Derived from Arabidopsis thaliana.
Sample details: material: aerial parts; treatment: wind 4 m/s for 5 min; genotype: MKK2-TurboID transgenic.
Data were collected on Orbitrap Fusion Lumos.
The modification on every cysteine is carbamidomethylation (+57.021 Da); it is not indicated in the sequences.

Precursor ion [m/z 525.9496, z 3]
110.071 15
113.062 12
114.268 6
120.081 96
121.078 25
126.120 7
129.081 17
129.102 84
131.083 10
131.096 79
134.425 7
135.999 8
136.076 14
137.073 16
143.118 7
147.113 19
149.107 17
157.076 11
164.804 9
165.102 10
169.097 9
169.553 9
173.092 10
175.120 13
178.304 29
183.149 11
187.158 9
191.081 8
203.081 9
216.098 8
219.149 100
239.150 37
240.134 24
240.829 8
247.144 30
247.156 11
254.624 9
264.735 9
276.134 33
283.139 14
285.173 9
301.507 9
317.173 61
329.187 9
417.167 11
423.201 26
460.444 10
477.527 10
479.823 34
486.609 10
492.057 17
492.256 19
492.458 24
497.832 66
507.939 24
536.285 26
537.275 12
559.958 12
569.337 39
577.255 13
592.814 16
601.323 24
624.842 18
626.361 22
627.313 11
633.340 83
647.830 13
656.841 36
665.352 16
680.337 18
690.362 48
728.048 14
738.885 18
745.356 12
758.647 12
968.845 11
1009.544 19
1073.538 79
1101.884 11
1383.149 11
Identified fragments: y1+ +R (175.120) | y3+ +TM(ox) (423.201) | y4+ +L (536.285) | y5+ +P (633.340) | y5++ (317.173) | y6+ +G (690.362) | y10+ (1073.538) | y10++ (537.275) | y11++ +K (601.323) | y12++ +Q (665.352) | y13++ +F (738.885) | b2+ +VF (247.144) | y5-CH4SO+ (569.337) | y5-CH4SO++ (285.173) | y6-CH4SO+ (626.361) | y10-CH4SO+ (1009.544) | y11-NH3++ (592.814) | y12-NH3++ (656.841) | a2+ (219.149) | internal PAN (283.139) | immonium F (120.081)
Best hit: VFQKPANTGPLTM(ox)R
Certainty: secure
Lower-ranked matches: -
Molecular formula: C69H114N20O20S
Bond coverage: 9 of 13
From protein: GTPase LSG1-2 (LSG1-2, Q9SJF1)
Order taken from the database: P5-T8, T12-M13